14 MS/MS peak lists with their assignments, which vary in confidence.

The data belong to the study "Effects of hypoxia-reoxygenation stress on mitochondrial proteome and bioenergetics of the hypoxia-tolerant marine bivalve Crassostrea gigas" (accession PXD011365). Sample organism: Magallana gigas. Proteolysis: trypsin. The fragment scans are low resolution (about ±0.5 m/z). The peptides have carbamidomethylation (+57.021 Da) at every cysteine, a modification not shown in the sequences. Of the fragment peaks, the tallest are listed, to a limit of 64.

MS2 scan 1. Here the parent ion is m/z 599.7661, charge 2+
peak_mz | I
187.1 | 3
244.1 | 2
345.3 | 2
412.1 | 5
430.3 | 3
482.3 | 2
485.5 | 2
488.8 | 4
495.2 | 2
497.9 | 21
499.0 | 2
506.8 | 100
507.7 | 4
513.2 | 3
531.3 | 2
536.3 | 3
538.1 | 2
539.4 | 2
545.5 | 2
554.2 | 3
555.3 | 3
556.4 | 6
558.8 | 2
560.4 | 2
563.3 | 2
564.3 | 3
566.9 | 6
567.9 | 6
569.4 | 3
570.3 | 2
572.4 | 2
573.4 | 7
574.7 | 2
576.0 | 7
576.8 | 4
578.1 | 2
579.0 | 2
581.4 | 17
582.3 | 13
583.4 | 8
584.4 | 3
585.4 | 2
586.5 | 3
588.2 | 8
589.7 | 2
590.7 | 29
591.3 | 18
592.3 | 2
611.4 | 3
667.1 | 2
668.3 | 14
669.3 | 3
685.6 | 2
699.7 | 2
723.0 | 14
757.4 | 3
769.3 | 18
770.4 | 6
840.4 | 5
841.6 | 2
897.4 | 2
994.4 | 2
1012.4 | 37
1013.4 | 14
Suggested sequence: SVN(deam)GATGEM(ox)TSK
Conf.: high, 99%
Fragment matches: {"y10++": 506.8, "y10": 1012.4, "parent-H2O++": 590.7, "y10-H2O++": 497.9, "y7": 769.3, "y6": 668.3, "y10 iso1": 1013.4, "b7": 588.2, "y7 iso1": 770.4, "y11++": 556.4, "b5-H2O": 412.1, "y8": 840.4, "b5": 430.3, "y6 iso1": 669.3, "y5": 611.4, "b6-H2O": 513.2, "b2": 187.1, "y4": 482.3, "y9": 897.4, "b6": 531.3, "y10-H2O": 994.4}

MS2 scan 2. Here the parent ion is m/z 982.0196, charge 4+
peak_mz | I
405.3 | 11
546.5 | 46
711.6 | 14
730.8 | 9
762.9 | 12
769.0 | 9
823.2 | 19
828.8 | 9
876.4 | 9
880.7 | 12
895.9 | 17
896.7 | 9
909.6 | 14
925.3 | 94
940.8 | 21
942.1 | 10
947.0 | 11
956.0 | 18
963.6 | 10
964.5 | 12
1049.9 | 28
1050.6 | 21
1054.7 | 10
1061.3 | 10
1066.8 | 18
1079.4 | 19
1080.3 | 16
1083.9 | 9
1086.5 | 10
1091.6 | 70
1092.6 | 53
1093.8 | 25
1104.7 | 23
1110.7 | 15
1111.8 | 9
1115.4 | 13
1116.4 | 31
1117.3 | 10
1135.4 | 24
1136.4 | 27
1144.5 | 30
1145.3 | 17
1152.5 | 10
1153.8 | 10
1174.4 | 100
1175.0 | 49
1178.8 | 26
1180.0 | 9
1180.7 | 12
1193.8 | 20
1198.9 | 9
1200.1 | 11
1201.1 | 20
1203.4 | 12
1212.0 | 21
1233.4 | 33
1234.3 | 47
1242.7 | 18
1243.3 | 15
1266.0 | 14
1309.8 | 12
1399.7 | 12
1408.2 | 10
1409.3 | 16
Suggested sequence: QYLPIIQDKPVYPVIYDSNGVVLSMPPIIN(deam)GEHSK
Conf.: low, 40%
Next best: QYLPIIQDKPVYPVIYDSN(deam)GVVLSMPPIINGEHSK (very low, 35%); QYLPIIQDKPVYPVIYDSNGVVLSMPPIINGEHSK at M+1 (very low, 5%)
Fragment matches for the leading candidate: {"y32+++": 1174.4, "y23++": 1234.3, "y21++": 1136.4, "y18++": 940.8, "y20++": 1079.4, "b3": 405.3, "b20++": 1152.5}

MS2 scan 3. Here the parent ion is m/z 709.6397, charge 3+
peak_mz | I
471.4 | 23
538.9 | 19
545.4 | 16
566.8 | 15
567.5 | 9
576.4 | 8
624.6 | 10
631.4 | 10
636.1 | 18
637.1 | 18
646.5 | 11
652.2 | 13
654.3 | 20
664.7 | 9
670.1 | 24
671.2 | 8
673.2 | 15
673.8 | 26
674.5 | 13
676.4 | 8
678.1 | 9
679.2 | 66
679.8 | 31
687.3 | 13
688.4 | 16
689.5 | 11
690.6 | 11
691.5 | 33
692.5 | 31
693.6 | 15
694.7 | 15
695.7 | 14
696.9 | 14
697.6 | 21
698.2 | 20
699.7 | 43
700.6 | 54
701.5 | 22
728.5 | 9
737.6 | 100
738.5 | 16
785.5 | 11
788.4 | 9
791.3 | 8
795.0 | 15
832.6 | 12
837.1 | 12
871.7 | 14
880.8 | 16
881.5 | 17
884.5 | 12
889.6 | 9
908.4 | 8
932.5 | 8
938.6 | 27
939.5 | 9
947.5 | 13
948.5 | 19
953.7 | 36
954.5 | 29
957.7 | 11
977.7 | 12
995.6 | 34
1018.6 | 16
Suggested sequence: HNN(deam)GDDPEDLEEREGMIR
Conf.: low, 40%
Fragment matches: {"y12++": 737.6, "y17++": 995.6, "y16++": 938.6, "b6": 654.3, "y9++": 566.8, "y13++": 795.0, "y10++": 624.6}

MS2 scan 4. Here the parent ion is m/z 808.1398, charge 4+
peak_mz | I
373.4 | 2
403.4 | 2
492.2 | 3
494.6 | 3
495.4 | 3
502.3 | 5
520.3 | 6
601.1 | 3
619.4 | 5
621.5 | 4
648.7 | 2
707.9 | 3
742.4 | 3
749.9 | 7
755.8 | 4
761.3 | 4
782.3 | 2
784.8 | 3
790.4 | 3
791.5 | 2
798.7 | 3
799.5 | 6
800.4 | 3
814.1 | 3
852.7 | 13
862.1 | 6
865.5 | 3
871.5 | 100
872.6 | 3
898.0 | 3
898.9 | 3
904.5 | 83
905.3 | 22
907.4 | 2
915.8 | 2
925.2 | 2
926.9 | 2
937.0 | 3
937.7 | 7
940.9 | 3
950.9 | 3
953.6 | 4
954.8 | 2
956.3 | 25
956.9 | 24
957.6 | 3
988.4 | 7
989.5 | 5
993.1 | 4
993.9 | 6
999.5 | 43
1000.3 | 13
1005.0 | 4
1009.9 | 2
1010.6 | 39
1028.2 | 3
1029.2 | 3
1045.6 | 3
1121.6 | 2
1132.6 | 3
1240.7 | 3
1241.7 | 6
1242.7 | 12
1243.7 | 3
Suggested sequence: SFEGVVGDSAGENTPESRN(deam)GHIPGSLNIPYK
Conf.: low, 60%
Next best: SFEGVVGDSAGENTPESRNGHIPGSLN(deam)IPYK (very low, 20%); SFEGVVGDSAGEN(deam)TPESRNGHIPGSLNIPYK (very low, 5%)
Protein match: Rhodanese domain-containing protein (A0A8W8I9F3)
Fragment matches for the leading candidate: {"y25+++": 871.5, "y26+++ or b27+++": 904.5, "y29+++": 999.5, "y28+++": 956.3, "b6": 619.4, "b22++": 1121.6}

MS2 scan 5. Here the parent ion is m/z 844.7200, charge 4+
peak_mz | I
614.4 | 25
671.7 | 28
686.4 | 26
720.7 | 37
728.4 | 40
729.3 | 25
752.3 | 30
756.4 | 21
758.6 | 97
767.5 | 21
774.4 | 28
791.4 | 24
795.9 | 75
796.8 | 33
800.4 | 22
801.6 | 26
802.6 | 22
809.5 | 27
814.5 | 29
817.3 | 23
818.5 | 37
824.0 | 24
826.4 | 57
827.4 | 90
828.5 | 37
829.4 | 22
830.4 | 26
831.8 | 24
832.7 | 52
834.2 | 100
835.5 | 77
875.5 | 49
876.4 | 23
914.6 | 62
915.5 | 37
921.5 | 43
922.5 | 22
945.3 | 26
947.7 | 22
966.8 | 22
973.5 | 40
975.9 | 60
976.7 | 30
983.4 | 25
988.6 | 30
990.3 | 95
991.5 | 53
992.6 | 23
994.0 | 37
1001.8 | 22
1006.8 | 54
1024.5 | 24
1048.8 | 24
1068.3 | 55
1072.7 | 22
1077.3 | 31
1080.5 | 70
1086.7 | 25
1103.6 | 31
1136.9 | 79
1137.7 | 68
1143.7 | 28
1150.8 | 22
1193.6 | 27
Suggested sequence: VTFPAQLDVFKKALLLGAVFLIDFNYFER at M+1
Conf.: fairly high, 90%
Fragment matches: {"y7": 990.3, "b21++": 1136.9, "y21+++": 835.5, "b20++": 1080.5, "b19++": 1006.8, "y7 iso1": 991.5, "y6": 875.5, "b17++ or b25+++": 921.5, "y5": 728.4, "b20+++": 720.7, "y8": 1103.6, "b22++ or y20-H2O++": 1193.6, "y4": 614.4, "y6 iso1": 876.4, "y12++": 767.5}

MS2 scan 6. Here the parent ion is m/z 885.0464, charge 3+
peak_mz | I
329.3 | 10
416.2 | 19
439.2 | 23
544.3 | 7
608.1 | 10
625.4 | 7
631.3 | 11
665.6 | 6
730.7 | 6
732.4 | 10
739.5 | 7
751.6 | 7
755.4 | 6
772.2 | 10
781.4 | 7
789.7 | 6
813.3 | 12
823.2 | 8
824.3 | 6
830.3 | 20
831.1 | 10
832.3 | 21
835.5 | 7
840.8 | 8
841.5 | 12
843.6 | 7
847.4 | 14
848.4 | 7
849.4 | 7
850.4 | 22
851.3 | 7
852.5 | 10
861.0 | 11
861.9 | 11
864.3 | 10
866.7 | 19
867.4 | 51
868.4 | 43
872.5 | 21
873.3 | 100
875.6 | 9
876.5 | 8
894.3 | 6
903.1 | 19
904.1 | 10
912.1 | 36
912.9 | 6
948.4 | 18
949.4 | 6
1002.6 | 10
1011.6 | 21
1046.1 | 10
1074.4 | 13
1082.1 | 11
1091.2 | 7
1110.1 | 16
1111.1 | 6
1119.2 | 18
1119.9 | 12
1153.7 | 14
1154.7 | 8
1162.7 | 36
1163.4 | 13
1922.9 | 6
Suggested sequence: QTNQGGDEPFTENTGQTDTSQSPGR at M+1
Conf.: low, 45%
Next best: QTNQGGDEPFTEN(deam)TGQTDTSQSPGR (very low, 15%); Q(deam)TNQGGDEPFTENTGQTDTSQSPGR (very low, 10%); QTN(deam)QGGDEPFTENTGQTDTSQSPGR (very low, 10%)
Fragment matches for the leading candidate: {"b22++": 1162.7, "y17++": 912.1, "b19++": 1011.6, "b8": 830.3, "y17-H2O++ or b17++": 903.1, "y4": 416.2, "b21++": 1119.2, "y9": 948.4, "b21-H2O++": 1110.1, "b22-H2O++": 1153.7, "y8": 847.4, "b10": 1074.4, "b8-NH3": 813.3, "y21-H2O++": 1082.1, "y6": 631.3, "b20-H2O++": 1046.1, "y3": 329.3, "b19-H2O++": 1002.6, "y7": 732.4, "y21++": 1091.2, "y5": 544.3, "y8 iso1": 848.4, "y14++": 739.5, "y9 iso1": 949.4, "b17-H2O++": 894.3, "y15++": 789.7}

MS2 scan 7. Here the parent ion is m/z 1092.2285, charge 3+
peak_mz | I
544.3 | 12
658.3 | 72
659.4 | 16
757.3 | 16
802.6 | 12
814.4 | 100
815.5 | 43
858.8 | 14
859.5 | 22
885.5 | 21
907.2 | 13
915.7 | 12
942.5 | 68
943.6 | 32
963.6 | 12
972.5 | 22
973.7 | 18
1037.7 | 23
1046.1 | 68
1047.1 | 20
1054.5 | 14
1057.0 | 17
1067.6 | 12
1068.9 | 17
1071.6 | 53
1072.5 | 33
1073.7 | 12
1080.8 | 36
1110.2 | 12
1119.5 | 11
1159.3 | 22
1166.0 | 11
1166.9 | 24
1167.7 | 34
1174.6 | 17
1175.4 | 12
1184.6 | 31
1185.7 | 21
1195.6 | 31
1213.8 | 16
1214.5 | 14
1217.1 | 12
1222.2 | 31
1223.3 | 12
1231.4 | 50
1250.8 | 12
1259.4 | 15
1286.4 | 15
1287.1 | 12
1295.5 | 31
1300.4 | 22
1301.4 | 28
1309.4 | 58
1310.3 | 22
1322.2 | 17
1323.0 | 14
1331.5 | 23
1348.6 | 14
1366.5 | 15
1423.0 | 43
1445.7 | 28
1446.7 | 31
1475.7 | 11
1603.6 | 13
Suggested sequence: ILDSNKN(deam)GEINFQELINFIEGAGVNLQQR
Conf.: low, 45%
Next best: ILDSNKNGEIN(deam)FQELINFIEGAGVNLQQR (very low, 25%); ILDSNKNGEINFQ(deam)ELINFIEGAGVNLQQR (very low, 15%); ILDSN(deam)KNGEINFQELINFIEGAGVNLQQR (very low, 5%)
Protein match: EF-hand domain-containing protein (A0A8W8MDN1)
Fragment matches for the leading candidate: {"y7": 814.4, "y5": 658.3, "b18++": 1046.1, "y9": 942.5, "b24++": 1309.4, "y10": 1071.6, "b22++": 1231.4, "y7 iso1": 815.5, "b26++": 1423.0, "y10 iso1": 1072.5, "y9 iso1": 943.6, "b21++": 1195.6, "b22-H2O++": 1222.2, "y11": 1184.6, "a13": 1446.7, "y13": 1445.7, "b9 or b17++": 972.5, "y11 iso1": 1185.7, "y8": 885.5, "y5 iso1": 659.4, "y6": 757.3, "b25++ or y24++": 1366.5, "b15++": 858.8, "y10-NH3 or y28+++": 1054.5, "b16++": 915.7, "b14++": 802.6, "b17-H2O++": 963.6, "y4": 544.3, "y21++": 1217.1, "b23-H2O++": 1250.8}

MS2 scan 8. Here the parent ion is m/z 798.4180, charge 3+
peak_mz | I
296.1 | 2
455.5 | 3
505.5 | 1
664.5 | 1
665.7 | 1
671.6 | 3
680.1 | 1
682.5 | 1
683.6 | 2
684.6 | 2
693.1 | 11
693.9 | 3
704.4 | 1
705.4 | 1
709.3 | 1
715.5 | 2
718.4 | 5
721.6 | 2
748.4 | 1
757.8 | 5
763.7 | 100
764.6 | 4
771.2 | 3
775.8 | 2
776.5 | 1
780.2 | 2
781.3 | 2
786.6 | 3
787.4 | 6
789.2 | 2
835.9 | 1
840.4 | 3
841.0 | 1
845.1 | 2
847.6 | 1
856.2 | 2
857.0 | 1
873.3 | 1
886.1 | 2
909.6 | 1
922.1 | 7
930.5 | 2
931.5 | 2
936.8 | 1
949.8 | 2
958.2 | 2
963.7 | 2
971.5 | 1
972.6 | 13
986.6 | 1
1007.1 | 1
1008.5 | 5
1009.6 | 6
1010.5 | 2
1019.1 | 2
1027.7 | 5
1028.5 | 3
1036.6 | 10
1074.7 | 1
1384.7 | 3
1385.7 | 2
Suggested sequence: QAAIAAGVQVVPGSDGPVASIEEAR at M+1
Conf.: fairly high, 85%
Fragment matches: {"y14++": 693.1, "b22++": 1009.6, "b11": 1008.5, "y14": 1384.7, "y14 iso1": 1385.7, "y17++": 856.2}

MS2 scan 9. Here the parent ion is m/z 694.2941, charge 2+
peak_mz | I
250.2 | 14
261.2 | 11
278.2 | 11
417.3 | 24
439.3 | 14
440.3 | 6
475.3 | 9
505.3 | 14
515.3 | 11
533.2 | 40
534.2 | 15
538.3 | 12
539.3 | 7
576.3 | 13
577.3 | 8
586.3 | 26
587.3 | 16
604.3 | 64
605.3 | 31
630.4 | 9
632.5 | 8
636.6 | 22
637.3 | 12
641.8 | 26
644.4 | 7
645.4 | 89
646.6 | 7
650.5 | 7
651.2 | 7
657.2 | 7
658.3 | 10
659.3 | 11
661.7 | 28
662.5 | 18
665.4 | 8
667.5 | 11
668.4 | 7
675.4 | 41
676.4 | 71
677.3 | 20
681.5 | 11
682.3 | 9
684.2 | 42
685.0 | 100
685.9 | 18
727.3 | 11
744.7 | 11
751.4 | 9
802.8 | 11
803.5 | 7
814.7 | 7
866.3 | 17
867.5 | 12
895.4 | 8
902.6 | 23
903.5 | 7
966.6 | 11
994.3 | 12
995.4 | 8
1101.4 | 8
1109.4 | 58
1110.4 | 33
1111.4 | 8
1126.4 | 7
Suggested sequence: NYDQDM(ox)ETLNK at M+1
Conf.: fairly high, 95%
Fragment matches: {"parent-H2O++": 685.0, "y5": 604.3, "y9": 1109.4, "y9 iso1": 1110.4, "y5 iso1": 605.3, "y5-H2O": 586.3, "y7": 866.3, "a2": 250.2, "y8": 994.3, "y7 iso1": 867.5, "y2": 261.2, "b2": 278.2, "y4": 475.3, "y6": 751.4, "b7-NH3": 895.4, "b9": 1126.4}

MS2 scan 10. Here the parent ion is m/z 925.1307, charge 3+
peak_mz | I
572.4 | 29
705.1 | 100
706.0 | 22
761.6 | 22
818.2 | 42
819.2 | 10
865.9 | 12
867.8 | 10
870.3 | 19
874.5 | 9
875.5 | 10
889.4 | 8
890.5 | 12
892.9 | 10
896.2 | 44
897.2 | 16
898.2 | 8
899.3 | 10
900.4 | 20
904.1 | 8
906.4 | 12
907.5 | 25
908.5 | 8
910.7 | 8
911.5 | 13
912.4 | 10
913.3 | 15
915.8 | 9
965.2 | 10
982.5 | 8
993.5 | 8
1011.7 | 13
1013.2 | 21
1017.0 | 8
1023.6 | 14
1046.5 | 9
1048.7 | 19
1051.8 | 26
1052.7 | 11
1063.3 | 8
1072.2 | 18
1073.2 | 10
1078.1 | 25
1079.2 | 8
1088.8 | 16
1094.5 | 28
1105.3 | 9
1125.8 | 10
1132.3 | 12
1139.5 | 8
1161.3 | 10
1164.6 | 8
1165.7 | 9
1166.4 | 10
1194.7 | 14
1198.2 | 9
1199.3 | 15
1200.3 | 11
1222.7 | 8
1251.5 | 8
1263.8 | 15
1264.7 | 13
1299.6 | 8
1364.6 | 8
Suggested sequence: FVENEEYAGVIIPPAPPKPDFEASR at M+1
Conf.: medium, 65%
Next best: FVEN(deam)EEYAGVIIPPAPPKPDFEASR (very low, 25%)
Protein match: Sorting nexin (CGI_10006896, K1PEW1)
Fragment matches for the leading candidate: {"y13++": 705.1, "y17++": 896.2, "y15++": 818.2, "y10++": 572.4, "y14++": 761.6, "y19++": 1013.2, "y23++": 1263.8, "y22++": 1199.3, "b7": 911.5, "y16++": 867.8, "y9": 1046.5, "b11": 1251.5, "b24++": 1299.6, "b8": 982.5, "b12": 1364.6}

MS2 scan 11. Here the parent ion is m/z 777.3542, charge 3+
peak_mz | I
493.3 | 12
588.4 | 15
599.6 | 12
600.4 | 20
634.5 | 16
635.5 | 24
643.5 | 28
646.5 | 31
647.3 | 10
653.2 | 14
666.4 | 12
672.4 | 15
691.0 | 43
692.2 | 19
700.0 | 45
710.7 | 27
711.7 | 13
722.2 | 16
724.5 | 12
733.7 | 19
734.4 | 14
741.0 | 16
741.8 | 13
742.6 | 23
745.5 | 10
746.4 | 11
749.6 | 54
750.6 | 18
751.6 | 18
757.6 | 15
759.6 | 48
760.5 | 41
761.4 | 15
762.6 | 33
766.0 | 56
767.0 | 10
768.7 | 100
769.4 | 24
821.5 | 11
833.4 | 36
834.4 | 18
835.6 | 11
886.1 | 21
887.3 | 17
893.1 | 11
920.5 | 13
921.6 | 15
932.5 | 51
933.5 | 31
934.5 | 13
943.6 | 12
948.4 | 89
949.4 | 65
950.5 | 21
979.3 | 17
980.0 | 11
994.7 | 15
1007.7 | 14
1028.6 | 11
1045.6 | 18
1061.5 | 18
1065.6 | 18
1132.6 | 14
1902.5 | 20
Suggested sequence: SNN(deam)GDKWEEHSIVASDDAVQK
Conf.: medium, 75%
Next best: SN(deam)NGDKWEEHSIVASDDAVQK (very low, 25%)
Fragment matches for the leading candidate: {"b13++": 749.6, "y9 or b8": 932.5, "y13++ or b12++": 700.0, "b12-H2O++ or y13-H2O++": 691.0, "y8": 833.4, "y7": 762.6, "b11++": 643.5, "y19+++": 710.7, "y12++": 635.5, "b16++": 886.1, "b9": 1061.5, "y8 iso1": 834.4, "y10": 1045.6, "y17++ or b18++": 979.3, "b11-H2O++": 634.5, "y18+++": 672.4, "y16++": 921.6, "y18++": 1007.7, "y11": 1132.6, "b18+++ or y17+++": 653.2, "b17++": 943.6, "b19++ or y10-NH3": 1028.6, "y7-NH3": 745.5}

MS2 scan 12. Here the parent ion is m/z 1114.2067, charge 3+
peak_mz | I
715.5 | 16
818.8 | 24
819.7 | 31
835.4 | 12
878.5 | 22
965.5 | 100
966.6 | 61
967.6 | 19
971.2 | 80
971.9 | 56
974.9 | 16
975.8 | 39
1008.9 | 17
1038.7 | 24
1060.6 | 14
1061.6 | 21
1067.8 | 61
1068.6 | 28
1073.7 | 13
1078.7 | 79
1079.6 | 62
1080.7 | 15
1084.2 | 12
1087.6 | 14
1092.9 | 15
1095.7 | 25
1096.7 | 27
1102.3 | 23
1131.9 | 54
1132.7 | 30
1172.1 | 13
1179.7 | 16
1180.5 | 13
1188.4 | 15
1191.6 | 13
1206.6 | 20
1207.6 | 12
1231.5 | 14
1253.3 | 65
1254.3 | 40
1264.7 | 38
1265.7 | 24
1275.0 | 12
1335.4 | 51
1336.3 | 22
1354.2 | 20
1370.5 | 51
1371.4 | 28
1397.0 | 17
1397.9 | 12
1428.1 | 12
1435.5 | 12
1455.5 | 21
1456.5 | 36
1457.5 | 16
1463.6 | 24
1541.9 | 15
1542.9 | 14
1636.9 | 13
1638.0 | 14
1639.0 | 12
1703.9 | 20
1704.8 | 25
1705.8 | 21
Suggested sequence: VSNNGEAYGWKPSPSEPFQWISYNDVLVR at M+1
Conf.: very low, 35%
Next best: VSNN(deam)GEAYGWKPSPSEPFQWISYNDVLVR (very low, 20%); VSNNGEAYGWKPSPSEPFQ(deam)WISYNDVLVR (very low, 10%)
Fragment matches for the leading candidate: {"y8": 965.5, "y9": 1078.7, "y21++": 1253.3, "y9 iso1": 1079.6, "y18++": 1067.8, "y8 iso1": 966.6, "y19++ or b20++": 1131.9, "y23++ or b24++": 1370.5, "y16++": 975.8, "y10": 1264.7, "b16 iso1": 1704.8, "y10 iso1": 1265.7, "b19++": 1038.7, "y25++": 1463.6, "y7": 878.5, "y9-NH3 or b10-NH3": 1061.6, "b16": 1703.9, "b11": 1206.6, "y6": 715.5, "b18++": 974.9, "b21++": 1188.4, "y9-H2O or b10-H2O": 1060.6, "y13 iso1": 1638.0, "b22++": 1231.5, "y13": 1636.9, "b8": 835.4, "b11 iso1": 1207.6, "b25++": 1428.1}

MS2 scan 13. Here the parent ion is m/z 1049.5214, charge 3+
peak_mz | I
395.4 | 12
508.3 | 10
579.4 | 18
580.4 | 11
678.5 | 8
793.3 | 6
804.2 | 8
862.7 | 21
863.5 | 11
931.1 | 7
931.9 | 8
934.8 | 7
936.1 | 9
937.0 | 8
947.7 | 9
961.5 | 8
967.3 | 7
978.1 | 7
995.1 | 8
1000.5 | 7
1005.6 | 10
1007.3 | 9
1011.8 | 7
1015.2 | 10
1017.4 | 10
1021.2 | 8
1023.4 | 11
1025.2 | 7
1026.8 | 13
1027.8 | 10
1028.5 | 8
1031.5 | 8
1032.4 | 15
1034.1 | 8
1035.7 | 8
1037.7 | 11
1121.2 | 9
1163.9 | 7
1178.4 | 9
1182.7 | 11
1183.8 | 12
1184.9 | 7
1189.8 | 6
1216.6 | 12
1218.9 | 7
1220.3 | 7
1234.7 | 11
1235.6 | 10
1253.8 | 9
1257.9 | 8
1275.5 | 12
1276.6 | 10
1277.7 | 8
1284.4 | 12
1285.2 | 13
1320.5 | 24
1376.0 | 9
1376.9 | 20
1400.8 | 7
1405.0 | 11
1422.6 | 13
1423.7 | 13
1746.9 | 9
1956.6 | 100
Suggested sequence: N(deam)FDEQDIVDQAFPLIFAFDEIVALGYR
Conf.: very low, 35%
Next best: NFDEQDIVDQAFPLIFAFDEIVALGYR at M+1 (very low, 30%); NFDEQ(deam)DIVDQAFPLIFAFDEIVALGYR (very low, 10%); NFDEQDIVDQ(deam)AFPLIFAFDEIVALGYR (very low, 10%)
Fragment matches for the leading candidate: {"b23++": 1320.5, "y15++": 862.7, "b24++": 1376.9, "y5": 579.4, "y18-H2O++": 1026.8, "y3": 395.4, "y10": 1182.7, "y4": 508.3, "b16++": 947.7, "y16++": 936.1, "y11": 1253.8, "b15": 1746.9, "y6": 678.5, "y12": 1400.8}

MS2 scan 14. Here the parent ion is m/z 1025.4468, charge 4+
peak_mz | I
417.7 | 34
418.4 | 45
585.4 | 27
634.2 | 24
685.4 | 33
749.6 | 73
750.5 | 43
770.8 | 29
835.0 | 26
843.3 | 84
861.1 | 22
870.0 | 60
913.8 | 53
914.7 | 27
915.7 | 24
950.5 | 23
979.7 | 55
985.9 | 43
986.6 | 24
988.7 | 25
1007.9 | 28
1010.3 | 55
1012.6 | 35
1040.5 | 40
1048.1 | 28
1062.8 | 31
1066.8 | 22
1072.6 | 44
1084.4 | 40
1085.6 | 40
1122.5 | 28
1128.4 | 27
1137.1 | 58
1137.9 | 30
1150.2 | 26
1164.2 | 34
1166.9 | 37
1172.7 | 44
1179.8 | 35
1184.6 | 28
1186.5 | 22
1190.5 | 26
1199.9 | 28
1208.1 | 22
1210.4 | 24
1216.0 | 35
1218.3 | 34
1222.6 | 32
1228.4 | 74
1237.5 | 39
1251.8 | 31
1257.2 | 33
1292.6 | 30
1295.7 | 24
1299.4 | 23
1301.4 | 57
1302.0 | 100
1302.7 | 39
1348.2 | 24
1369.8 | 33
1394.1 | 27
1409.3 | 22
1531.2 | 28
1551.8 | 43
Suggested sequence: KVEVEPEEVDDVDNSAASDLTDNEPSQTSM(ox)TDSEPSSK at M+1
Conf.: very low, 30%
Next best: KVEVEPEEVDDVDNSAASDLTDN(deam)EPSQTSM(ox)TDSEPSSK (very low, 20%); KVEVEPEEVDDVDN(deam)SAASDLTDNEPSQTSM(ox)TDSEPSSK (very low, 10%); KVEVEPEEVDDVDNSAASDLTDNEPSQ(deam)TSM(ox)TDSEPSSK (very low, 5%)
Fragment matches for the leading candidate: {"y7": 749.6, "b24++": 1301.4, "y4": 418.4, "y7 iso1": 750.5, "y10": 1084.4, "b22++": 1179.8, "b21++": 1122.5, "b5": 585.4, "y6": 634.2, "y12-H2O": 1295.7}